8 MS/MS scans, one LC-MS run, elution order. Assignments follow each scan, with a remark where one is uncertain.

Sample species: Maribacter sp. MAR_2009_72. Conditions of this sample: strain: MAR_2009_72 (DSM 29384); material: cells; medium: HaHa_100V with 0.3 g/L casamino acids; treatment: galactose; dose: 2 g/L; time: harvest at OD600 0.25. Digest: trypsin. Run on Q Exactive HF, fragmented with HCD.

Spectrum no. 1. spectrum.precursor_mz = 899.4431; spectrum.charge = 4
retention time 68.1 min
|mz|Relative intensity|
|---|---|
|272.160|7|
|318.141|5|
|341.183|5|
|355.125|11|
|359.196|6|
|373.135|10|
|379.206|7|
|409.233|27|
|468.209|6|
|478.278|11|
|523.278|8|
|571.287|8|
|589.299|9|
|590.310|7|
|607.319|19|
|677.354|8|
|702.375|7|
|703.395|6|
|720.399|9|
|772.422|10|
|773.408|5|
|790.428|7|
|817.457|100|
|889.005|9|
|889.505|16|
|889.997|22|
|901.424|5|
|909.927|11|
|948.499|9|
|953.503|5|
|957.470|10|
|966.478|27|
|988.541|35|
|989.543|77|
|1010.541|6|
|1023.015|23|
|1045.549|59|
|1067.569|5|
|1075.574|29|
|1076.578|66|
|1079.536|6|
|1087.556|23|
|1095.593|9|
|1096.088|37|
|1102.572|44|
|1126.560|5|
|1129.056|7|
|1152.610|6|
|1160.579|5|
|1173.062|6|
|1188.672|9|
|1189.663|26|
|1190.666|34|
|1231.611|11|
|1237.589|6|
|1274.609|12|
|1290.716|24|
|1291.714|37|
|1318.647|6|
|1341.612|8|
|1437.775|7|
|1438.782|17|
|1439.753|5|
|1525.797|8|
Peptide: KLPYSTPEYSVEHGETLLETSEGPMPIEVFGR as its M+2 isotope [0.90]
Fragment annotation: 817.457: y7 | 1045.549: y9 | 1102.572: y10 | 409.233: y7^2+ | 966.478: b17^2+ | 1023.015: b18^2+ | 607.319: y5 | 1274.609: b23^2+ | 1231.611: y11 | 909.927: b16^2+ | 478.278: y4 | 957.470: b17-H2O^2+ | 720.399: y6 | 948.499: y8 | 523.278: y9^2+ | 379.206: y3 | 1129.056: b20-H2O^2+ | 1237.589: b22-NH3^2+ | 1318.647: y12 | 1173.062: b21-NH3^2+ | 1079.536: b9 | 901.424: b16-NH3^2+

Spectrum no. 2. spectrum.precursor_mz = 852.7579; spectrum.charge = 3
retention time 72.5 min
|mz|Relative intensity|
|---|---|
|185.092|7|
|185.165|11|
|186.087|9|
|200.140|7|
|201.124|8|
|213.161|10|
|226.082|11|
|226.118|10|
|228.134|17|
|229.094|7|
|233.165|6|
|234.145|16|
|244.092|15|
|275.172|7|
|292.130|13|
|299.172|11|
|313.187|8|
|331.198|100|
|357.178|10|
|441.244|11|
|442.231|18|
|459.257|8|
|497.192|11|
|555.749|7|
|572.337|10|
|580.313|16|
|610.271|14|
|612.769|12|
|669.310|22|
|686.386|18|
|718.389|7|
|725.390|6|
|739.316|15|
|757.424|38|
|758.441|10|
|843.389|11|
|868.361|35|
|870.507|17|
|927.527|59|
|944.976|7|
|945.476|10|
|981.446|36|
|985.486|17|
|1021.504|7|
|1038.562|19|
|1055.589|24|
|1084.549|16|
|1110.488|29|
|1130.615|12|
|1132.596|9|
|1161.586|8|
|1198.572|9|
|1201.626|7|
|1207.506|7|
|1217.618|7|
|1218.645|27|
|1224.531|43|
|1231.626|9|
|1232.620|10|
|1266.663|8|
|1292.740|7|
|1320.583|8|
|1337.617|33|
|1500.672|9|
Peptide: NNMHIEEIENLYQGIANLQPSK as its M+1 isotope [0.99]
Fragment annotation: 331.198: y3 | 927.527: y9 | 1224.531: b10 | 757.424: y7 | 981.446: b8 | 868.361: b7 | 1337.617: b11 | 1110.488: b9 | 1218.645: y11 | 1055.589: y10 | 669.310: b11^2+ | 1038.562: y10-NH3 | 442.231: y4-NH3 | 686.386: y6 | 870.507: y8 | 228.134: int NL | 234.145: y2 | 739.316: b6 | 244.092: int EN | 610.271: b5 | 292.130: int YQ | 612.769: b10^2+ | 497.192: b4 | 299.172: int QGI | 226.082: int EN-H2O | 441.244: y4-H2O | 843.389: b14^2+ | 226.118: int QP | 572.337: y5 | 357.178: int IEN | 186.087: int QG | 1500.672: b12 | 313.187: y3-H2O | 1320.583: b11-NH3 | 459.257: y4 | 200.140: int NL-CO | 555.749: b9^2+ | 1207.506: b10-NH3 | 1201.626: y11-NH3 | 185.092: int PS | 229.094: b2

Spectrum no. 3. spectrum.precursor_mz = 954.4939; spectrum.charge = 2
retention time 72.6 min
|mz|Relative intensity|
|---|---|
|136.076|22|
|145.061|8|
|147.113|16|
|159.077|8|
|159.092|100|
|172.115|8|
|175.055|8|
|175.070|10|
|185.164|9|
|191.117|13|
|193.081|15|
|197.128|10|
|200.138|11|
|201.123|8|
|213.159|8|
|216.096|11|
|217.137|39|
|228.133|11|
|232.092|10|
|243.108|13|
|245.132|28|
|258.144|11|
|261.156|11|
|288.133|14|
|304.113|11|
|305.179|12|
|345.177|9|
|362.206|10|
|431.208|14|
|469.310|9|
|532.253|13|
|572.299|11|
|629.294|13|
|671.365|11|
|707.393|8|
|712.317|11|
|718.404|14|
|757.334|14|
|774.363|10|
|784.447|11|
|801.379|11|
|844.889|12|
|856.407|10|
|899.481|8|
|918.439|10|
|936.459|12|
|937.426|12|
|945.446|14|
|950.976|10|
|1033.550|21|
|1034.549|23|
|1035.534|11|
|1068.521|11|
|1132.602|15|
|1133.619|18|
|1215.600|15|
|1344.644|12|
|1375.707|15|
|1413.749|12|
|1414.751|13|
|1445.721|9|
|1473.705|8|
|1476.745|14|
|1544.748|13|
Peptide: MLWTNQVSDLKQVLGSS as its M+2 isotope [0.50]; MLWTN[+0.9840]QVSDLKQVLGSS as its M+1 isotope [0.30]; MLWTNQ[+0.9840]VSDLKQVLGSS as its M+1 isotope [0.10]
Fragment annotation, assuming the first: 159.092: immonium W | 217.137: a2 | 245.132: b2 | 1034.549: y10 isotope | 1033.550: y10 | 193.081: y2 | 1132.602: y11 | 431.208: b3 | 757.334: b6-NH3 | 718.404: y7 | 532.253: b4 | 572.299: y6-H2O | 258.144: int LGS | 175.070: y2-H2O | 774.363: b6 | 232.092: y3-H2O | 856.407: b7-NH3 | 345.177: y4-H2O | 469.310: int LKQV

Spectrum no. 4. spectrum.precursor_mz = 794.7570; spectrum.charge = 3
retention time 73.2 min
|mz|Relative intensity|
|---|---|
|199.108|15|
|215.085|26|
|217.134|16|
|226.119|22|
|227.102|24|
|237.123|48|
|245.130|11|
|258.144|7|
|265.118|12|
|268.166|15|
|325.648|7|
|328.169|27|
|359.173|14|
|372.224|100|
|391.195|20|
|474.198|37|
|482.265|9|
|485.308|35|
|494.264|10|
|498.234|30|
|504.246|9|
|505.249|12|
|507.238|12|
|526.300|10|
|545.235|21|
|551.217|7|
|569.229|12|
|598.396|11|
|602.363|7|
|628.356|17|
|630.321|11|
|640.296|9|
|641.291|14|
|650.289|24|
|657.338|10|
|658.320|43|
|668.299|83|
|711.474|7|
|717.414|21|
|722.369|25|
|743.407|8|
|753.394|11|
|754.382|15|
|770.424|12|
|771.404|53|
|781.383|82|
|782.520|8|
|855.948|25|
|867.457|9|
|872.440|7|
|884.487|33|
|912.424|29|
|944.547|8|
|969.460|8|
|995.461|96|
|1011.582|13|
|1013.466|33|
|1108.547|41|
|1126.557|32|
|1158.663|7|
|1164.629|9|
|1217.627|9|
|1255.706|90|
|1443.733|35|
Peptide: HGETGSVLMTIPFNDALIIPQK as its M+1 isotope [0.99]
Fragment annotation: 372.224: y3 | 995.461: b10-H2O | 1255.706: y11 | 668.299: b7 | 781.383: b8 | 658.320: int PFNDAL | 1108.547: b11-H2O | 474.198: int PFND | 485.308: y4 | 1013.466: b10 | 1126.557: b11 | 498.234: b10-H2O^2+ | 912.424: b9 | 650.289: b7-H2O | 226.119: int PQ | 545.235: int PFNDA | 391.195: b8^2+ | 628.356: y11^2+ | 359.173: int PFN | 1011.582: y9 | 507.238: b10^2+ | 569.229: b6 | 598.396: y5 | 753.394: a8 | 245.130: int LM | 782.520: y7 | 711.474: y6 | 325.648: b7-H2O^2+ | 551.217: b6-H2O | 258.144: y2-NH3

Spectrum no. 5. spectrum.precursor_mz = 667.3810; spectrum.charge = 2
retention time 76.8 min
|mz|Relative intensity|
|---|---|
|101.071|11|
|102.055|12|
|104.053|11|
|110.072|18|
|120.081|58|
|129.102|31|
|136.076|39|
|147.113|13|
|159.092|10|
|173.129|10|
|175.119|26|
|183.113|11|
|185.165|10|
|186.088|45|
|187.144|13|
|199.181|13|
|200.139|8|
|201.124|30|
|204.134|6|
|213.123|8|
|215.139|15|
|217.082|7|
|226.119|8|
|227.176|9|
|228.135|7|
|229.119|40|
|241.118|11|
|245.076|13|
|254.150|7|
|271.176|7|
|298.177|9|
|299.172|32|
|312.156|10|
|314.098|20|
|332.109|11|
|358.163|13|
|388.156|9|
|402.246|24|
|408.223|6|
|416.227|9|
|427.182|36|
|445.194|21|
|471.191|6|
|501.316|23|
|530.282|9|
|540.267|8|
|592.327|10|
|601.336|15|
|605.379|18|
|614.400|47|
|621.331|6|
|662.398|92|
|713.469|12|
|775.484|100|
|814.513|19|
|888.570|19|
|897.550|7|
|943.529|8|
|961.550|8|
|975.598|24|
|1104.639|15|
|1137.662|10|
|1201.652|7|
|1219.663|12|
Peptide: IDESIIGGFILR as its M+1 isotope [0.99]
Fragment annotation: 775.484: y7 | 662.398: y6 | 120.081: immonium F | 229.119: b2 | 427.182: b4-H2O | 201.124: a2 | 175.119: y1 | 975.598: y9 | 445.194: b4 | 314.098: int DES-H2O | 888.570: y8 | 605.379: y5 | 601.336: y11-H2O^2+ | 1104.639: y10 | 245.076: int DE | 199.181: int II-CO | 358.163: b3 | 1219.663: y11 | 102.055: immonium E | 332.109: int DES | 227.176: int II | 540.267: b5-H2O | 217.082: int ES | 228.135: int IGG | 271.176: y2-NH3 | 1201.652: y11-H2O

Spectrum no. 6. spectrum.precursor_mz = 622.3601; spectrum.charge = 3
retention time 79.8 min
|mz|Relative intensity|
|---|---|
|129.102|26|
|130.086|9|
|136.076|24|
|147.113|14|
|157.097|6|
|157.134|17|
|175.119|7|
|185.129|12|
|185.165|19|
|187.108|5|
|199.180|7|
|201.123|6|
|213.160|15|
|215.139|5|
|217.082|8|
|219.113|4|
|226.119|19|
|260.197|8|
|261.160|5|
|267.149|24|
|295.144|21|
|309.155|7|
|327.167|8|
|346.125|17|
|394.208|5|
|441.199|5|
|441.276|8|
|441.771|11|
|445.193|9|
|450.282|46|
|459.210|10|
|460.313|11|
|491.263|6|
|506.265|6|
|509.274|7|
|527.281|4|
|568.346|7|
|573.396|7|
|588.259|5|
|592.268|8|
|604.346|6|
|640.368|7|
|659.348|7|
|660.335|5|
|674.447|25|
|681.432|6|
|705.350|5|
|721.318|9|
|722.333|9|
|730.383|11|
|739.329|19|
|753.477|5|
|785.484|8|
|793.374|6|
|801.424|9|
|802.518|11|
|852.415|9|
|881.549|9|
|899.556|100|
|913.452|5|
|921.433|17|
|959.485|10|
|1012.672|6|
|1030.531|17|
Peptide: FFVSEEILPQTLSLLK as its M+1 isotope [0.90]
Fragment annotation: 899.556: y8 | 450.282: y8^2+ | 129.102: y1-H2O | 674.447: y6 | 267.149: a2 | 295.144: b2 | 739.329: b6 | 226.119: int PQ | 346.125: int SEE | 147.113: y1 | 460.313: y4 | 441.771: y8-NH3^2+ | 459.210: int SEEI | 852.415: b7 | 130.086: y1-NH3 | 445.193: int VSEE | 721.318: b6-H2O | 881.549: y8-H2O | 327.167: int PQT | 217.082: int SE | 441.276: y8-H2O^2+ | 785.484: y7-NH3 | 260.197: y2 | 309.155: int PQT-H2O | 573.396: y5 | 640.368: int PQTLSL | 201.123: int LS | 215.139: int TL | 394.208: b3 | 187.108: int VS | 527.281: int PQTLS

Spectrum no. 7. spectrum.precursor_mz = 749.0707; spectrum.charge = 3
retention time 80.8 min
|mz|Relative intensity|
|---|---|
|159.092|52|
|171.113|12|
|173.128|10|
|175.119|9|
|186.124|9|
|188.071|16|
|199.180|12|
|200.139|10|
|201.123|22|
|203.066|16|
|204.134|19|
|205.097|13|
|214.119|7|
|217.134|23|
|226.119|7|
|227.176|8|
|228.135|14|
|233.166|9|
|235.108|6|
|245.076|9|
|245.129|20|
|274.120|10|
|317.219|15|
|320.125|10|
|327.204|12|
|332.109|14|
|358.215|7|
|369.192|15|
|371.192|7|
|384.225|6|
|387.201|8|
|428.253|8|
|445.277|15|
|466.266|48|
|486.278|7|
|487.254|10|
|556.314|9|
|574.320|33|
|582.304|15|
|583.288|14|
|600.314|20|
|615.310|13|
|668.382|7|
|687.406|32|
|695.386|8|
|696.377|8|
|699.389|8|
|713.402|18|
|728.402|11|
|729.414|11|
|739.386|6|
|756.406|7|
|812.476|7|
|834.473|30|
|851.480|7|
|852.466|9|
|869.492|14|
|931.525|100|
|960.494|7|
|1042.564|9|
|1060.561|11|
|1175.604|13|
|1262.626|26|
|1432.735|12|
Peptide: ISWVNIVGISDEPFIEQLGK as its M+1 isotope [0.99]
Fragment annotation: 931.525: y8 | 159.092: immonium W | 466.266: y8^2+ | 574.320: y5 | 687.406: y6 | 834.473: y7 | 1262.626: y11 | 217.134: int PF-CO | 201.123: b2 | 245.129: int PF | 600.314: b5 | 204.134: y2 | 713.402: b6 | 203.066: int SD | 317.219: y3 | 369.192: b3-H2O | 445.277: y4 | 582.304: b5-H2O | 869.492: b8 | 583.288: b5-NH3 | 332.109: int SDE | 228.135: int NI | 1175.604: y10 | 615.310: int PFIEQ | 1432.735: y13 | 327.204: int VNI | 171.113: int GI | 728.402: int PFIEQL | 1060.561: y9 | 173.128: a2 | 200.139: int NI-CO | 274.120: int SW | 487.254: int EPFI | 556.314: y5-H2O | 245.076: int DE | 186.124: y2-H2O | 852.466: b8-NH3 | 1042.564: y9-H2O | 695.386: b6-H2O | 428.253: y4-NH3 | 387.201: b3 | 696.377: b6-NH3 | 371.192: int IEQ | 214.119: int VN | 851.480: b8-H2O | 358.215: int PFI | 384.225: int NIVG

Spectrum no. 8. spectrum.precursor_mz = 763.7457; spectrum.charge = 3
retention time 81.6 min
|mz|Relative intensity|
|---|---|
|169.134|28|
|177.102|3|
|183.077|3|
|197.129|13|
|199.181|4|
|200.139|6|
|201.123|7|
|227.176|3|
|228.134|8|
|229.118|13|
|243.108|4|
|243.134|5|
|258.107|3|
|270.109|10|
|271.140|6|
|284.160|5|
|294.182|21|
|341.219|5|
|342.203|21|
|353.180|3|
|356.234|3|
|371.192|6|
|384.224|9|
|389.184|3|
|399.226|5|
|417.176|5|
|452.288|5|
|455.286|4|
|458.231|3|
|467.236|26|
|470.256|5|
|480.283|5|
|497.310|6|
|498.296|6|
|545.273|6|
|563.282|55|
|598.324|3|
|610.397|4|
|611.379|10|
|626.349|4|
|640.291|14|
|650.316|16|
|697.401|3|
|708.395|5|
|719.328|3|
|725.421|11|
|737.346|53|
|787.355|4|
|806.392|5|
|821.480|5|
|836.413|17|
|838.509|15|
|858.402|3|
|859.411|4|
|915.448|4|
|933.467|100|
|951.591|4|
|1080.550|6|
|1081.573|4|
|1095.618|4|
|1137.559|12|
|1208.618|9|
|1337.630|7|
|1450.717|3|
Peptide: LDLLGVNIIEAGFPVSSPGDFK as its M+1 isotope [0.99]
Fragment annotation: 933.467: y9 | 563.282: y5 | 737.346: y7 | 169.134: int PV-CO | 467.236: y9^2+ | 342.203: b3 | 294.182: y2 | 836.413: y8 | 650.316: y6 | 838.509: b8 | 197.129: int PV | 229.118: b2 | 1137.559: y11 | 725.421: b7 | 611.379: b6 | 270.109: int PGD | 384.224: int LGVN | 1208.618: y12 | 228.134: int NI | 1337.630: y13 | 201.123: a2 | 271.140: int GVN | 371.192: int IEAG | 545.273: y5-H2O | 1080.550: y10 | 200.139: int NI-CO | 417.176: int PGDF | 284.160: int PVS | 708.395: b7-NH3 | 243.134: int IE | 341.219: int NII | 821.480: b8-NH3 | 399.226: int DLLG | 915.448: y9-H2O | 951.591: b9 | 199.181: int LL-CO | 455.286: b4 | 258.107: int EAG | 719.328: y7-H2O | 227.176: int LL | 1450.717: y14 | 458.231: y9-H2O^2+